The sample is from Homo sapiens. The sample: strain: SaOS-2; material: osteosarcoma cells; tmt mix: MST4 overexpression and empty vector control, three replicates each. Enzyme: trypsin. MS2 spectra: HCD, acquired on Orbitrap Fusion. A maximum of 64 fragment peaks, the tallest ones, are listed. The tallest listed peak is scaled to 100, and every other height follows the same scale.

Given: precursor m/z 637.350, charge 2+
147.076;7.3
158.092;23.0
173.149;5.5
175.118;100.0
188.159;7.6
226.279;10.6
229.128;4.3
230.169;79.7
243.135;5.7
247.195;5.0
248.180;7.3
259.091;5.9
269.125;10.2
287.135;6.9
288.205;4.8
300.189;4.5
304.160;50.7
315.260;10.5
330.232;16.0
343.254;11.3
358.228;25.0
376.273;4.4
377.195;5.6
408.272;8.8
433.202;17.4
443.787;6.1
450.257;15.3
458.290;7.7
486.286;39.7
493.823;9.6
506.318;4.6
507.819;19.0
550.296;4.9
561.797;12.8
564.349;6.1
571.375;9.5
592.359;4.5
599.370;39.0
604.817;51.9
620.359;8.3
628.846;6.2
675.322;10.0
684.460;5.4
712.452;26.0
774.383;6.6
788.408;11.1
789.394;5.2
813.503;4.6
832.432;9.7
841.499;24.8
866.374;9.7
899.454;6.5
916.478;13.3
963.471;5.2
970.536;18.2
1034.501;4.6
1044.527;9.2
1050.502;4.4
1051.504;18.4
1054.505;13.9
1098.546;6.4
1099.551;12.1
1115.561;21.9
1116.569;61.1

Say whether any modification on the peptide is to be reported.
Yes. Modification(s): a TMT 6/10/11-plex tag on the N-terminus.

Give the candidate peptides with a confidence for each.
[TMT6plex]-QQLLEEER (firm)

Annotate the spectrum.
y1-NH3: 158.092
y1: 175.118
cleaved tag: 230.169
internal-LE: 243.135
internal-EE: 259.091
y2-NH3: 287.135
y2: 304.160
a1: 330.232
b1: 358.228
y3: 433.202
a2: 458.290
b2: 486.286
a3: 571.375
b3: 599.370
y5: 675.322
a4: 684.460
b4: 712.452
y6: 788.408
a5: 813.503
b5: 841.499
y7: 916.478
b6: 970.536